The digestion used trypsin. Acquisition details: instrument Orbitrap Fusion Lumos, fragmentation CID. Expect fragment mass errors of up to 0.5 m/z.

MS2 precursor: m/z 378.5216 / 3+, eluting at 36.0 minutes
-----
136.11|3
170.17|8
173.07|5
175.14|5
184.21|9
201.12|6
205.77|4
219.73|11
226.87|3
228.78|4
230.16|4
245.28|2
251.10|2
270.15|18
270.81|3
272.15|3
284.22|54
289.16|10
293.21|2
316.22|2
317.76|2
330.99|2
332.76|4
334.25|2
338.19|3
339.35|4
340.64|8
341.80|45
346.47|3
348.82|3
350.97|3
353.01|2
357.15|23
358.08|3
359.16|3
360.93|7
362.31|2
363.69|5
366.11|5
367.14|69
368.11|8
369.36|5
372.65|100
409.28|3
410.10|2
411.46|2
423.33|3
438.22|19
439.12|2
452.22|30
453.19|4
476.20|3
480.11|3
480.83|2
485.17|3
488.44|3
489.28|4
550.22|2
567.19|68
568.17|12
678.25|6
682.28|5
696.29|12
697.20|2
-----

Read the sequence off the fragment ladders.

The uncharged mass of the precursor at m/z 378.5216 (3+) is 1132.543 Da.

y ions, from the C-terminus, starting at water plus a proton (19.018):
y1 175.14: +156.12 = R
y2 289.16: +114.02 = N
y3 452.22: +163.06 = Y
y4 567.19: +114.97 = D
y5 696.29: +129.10 = E
Between the last y ion and the whole peptide (MH+): 437.26 = a mass that would fit A + H, after taking off the terminal +229.16

b ladder (N-terminus first), start = proton (1.007):
b1 367.14: +366.13 = H with the terminal +229.16
b2 438.22: +71.08 = A
b4 682.28: +244.06 = a mass that would fit D + E, or F + P, or L/I + M, or M(+15.99) + P
How far from the last b ion to MH+ minus water? 433.26 = an unresolved gap

The spectrum is assigned to (tmt)-HAEDYNR, calculated mass 1132.546 Da.

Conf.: 98%
Peak identities: prec-H2O 3+ at 372.65 | b1 at 367.14 | y4 at 567.19 | y4 2+ or b3 2+ at 284.22 | b4 2+ at 341.80 | y3 at 452.22 | b2 at 438.22 | y4 iso1 at 568.17 | y5 at 696.29 | b2 2+ at 219.73 | y2 at 289.16 | b1 2+ at 184.21 | b1 iso1 at 368.11 | y1 at 175.14 | b4 at 682.28 | y3 iso1 at 453.19 | imm(Y) at 136.11 | y2-NH3 at 272.15 | y5 iso1 at 697.20 | b2 iso1 at 439.12